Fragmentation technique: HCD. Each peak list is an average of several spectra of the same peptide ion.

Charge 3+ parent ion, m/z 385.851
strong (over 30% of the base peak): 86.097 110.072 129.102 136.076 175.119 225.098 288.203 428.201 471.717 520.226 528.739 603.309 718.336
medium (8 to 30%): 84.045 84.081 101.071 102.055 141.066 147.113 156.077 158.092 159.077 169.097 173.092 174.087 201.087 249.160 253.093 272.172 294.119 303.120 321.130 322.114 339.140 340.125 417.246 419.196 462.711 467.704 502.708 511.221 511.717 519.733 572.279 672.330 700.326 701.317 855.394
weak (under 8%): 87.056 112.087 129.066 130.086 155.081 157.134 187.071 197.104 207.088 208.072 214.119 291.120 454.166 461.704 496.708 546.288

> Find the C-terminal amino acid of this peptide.
It is arginine (R).

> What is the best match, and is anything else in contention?
  VNSHN(+0.98)GEELR (confidence 0.99)

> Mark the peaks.
imm. E-H2O at 84.045, imm. L/I at 86.097, imm. N at 87.056, imm. E at 102.055, imm. H at 110.072, imm. R-NH3 at 112.087, y(1)-NH3+ at 158.092, int(GE-CO) at 159.077, y(1)+ at 175.119, int(GE) at 187.071, int(SH-CO) at 197.104, int(SH-H2O) at 207.088, b(2)+ at 214.119, int(SH) at 225.098, int(HN(+0.98)) at 253.093, y(2)+ at 288.203, int(NSH-H2O) at 321.130, int(SHN(+0.98)-H2O) at 322.114, int(NSH) at 339.140, int(SHN(+0.98)) at 340.125, y(3)+ at 417.246, y(7)-H2O++ at 419.196, y(7)++ at 428.201, int(NSHN(+0.98)) at 454.166, y(8)-H2O++ at 462.711, y(8)++ at 471.717, y(9)-H2O++ at 519.733, y(9)-NH3++ at 520.226, y(9)++ at 528.739, y(4)+ at 546.288, y(5)+ at 603.309, y(6)-H2O+ at 700.326, y(6)-NH3+ at 701.317, y(6)+ at 718.336, y(7)+ at 855.394